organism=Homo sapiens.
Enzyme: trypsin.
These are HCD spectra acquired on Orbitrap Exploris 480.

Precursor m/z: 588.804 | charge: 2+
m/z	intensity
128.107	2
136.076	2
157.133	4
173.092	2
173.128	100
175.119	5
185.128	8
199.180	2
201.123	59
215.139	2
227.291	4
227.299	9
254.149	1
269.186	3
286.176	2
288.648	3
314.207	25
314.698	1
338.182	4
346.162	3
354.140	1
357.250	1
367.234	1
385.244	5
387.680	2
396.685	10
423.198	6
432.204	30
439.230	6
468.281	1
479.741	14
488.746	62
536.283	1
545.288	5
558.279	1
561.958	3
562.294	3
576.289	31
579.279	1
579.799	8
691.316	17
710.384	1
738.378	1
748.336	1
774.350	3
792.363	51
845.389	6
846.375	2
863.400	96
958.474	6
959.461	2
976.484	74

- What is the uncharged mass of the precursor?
  Subtract 1.00728 from the m/z and multiply the result by 2: 1175.593 Da.

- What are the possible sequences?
  SIIATDHTYR, 0.99

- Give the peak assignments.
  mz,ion
173.13,a2
863.40,y7
976.48,y8
488.75,y8²⁺
201.12,b2
792.36,y6
576.29,y4
432.20,y7²⁺
314.21,b3
691.32,y5
479.74,y8-H2O²⁺
396.69,y6²⁺
185.13,IA internal
579.80,parent-H2O²⁺
423.20,y7-H2O²⁺
958.47,y8-H2O
439.23,y3
845.39,y7-H2O
175.12,y1
385.24,b4
545.29,y9²⁺
157.13,IA-CO internal
338.18,y2
346.16,y5²⁺
774.35,y6-H2O
846.38,y7-NH3
959.46,y8-NH3
387.68,y6-H2O²⁺
136.08,imm. Y
286.18,IAT internal
173.09,AT internal
536.28,y9-H2O²⁺
468.28,b5-H2O
354.14,TDH internal
558.28,y4-H2O
357.25,a4
738.38,b7
367.23,b4-H2O
710.38,a7